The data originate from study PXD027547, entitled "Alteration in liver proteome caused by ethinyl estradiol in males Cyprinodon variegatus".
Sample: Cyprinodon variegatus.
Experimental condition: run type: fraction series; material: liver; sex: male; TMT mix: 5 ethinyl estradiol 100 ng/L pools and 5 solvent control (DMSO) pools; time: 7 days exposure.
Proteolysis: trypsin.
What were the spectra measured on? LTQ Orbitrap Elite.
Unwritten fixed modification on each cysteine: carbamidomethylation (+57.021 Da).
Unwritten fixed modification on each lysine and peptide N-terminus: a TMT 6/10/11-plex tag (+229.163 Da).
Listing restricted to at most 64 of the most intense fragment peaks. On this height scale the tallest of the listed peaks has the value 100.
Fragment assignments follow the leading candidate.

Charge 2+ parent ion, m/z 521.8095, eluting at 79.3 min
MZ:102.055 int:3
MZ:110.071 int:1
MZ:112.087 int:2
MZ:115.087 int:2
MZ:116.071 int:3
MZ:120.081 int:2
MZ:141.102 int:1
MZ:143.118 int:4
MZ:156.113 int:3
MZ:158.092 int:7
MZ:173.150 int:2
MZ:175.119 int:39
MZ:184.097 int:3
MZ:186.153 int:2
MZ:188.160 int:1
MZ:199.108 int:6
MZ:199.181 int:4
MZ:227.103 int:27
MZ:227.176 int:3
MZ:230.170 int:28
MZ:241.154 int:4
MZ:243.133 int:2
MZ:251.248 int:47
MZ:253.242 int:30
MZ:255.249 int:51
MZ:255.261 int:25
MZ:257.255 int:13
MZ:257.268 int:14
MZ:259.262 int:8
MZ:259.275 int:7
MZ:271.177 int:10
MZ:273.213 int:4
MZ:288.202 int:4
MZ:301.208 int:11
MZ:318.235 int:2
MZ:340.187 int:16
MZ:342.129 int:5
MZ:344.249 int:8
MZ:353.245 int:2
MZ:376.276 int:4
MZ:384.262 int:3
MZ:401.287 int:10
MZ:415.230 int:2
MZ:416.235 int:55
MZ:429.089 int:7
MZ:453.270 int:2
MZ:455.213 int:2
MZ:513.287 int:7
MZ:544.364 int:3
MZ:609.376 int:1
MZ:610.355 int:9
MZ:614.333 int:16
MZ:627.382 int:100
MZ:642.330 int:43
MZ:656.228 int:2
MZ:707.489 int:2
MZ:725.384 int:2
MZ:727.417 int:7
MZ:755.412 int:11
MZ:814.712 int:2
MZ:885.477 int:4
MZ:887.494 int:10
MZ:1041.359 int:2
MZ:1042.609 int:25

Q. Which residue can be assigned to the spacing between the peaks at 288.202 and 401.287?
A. The distance between the peaks is 113.085, which fits the residue mass of leucine or isoleucine (L/I), 113.084.

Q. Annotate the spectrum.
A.
- y1+ +R, 175.119
- y2+ +L, 288.202
- y3+ +I, 401.287
- y5+ +PE, 627.382
- b1+ +A, 301.208
- b2+ +D, 416.235
- b3+ +P, 513.287
- b4+ +E, 642.330
- b5+ +I, 755.412
- y1-NH3+, 158.092
- y2-NH3+, 271.177
- y3-NH3+, 384.262
- y5-H2O+, 609.376
- y5-NH3+, 610.355
- y6-NH3+, 725.384
- a1+, 273.213
- a4+, 614.333
- a5+, 727.417
- precursor+, 1042.609
- int(PE-CO), 199.108
- int(IL-CO), 199.181
- int(PE), 227.103
- int(IL), 227.176
- int(EI), 243.133
- int(PEI), 340.187
- int(DPE), 342.129
- int(PEIL), 453.270
- int(DPEI), 455.213
- immonium E, 102.055
- immonium R-NH3, 112.087
- whole tag, 230.170

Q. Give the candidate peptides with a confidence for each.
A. ADPEILR, confident

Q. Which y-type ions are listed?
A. y1, y2, y3 and y5.

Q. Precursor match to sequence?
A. Theory gives m/z 521.8084; the error is then +2.2 ppm.

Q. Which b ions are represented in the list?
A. b1, b2, b3, b4 and b5.